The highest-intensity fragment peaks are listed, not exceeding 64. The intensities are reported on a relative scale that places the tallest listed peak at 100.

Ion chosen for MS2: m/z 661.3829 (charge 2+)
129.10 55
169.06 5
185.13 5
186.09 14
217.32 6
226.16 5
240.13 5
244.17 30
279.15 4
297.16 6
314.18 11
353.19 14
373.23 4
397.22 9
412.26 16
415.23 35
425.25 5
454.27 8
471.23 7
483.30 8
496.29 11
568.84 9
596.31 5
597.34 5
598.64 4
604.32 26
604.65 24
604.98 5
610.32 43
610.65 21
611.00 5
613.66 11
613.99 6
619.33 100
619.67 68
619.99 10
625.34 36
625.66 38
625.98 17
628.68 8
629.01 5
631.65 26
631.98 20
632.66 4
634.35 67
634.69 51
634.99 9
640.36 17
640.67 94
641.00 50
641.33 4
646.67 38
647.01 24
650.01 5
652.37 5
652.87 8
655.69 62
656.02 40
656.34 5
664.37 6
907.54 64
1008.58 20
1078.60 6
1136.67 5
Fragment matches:
mz,ion
907.54,y(9)
129.10,y(1)-H2O
415.23,b(4)
244.17,y(2)
1008.58,y(10)
412.26,y(4)
186.09,b(2)
496.29,y(10)-NH3 2+
314.18,b(3)
397.22,b(4)-H2O
568.84,y(11) 2+
483.30,y(5)
454.27,y(9) 2+
652.87,prec-NH3 2+
297.16,b(3)-NH3
1078.60,b(11)
652.37,prec-H2O 2+
425.25,internal PAQK
226.16,y(2)-H2O
169.06,b(2)-NH3
240.13,internal APA
Match: GQKTPAQKAPAPK
ID confidence: 99%
PTMs: none | Chemical formula: C58H100N18O17 | Precursor mass error: -0.1 ppm | Bonds covered: 6 of 12

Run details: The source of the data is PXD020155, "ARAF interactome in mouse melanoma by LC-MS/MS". Sample source (organism): Mus musculus. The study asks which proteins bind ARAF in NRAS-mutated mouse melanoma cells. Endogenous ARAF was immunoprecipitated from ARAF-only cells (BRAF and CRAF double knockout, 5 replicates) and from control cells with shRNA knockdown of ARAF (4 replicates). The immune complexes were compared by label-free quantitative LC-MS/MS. The sample: strain: NRAS-mutated mouse melanoma cells; material: cultured melanoma cells; medium: HAM F-12 with 10% fetal bovine serum; extract: anti-ARAF immunoprecipitation, on-bead tryptic digest. Enzyme: trypsin. The instrument in this experiment was Q Exactive HF-X; ions were fragmented by HCD.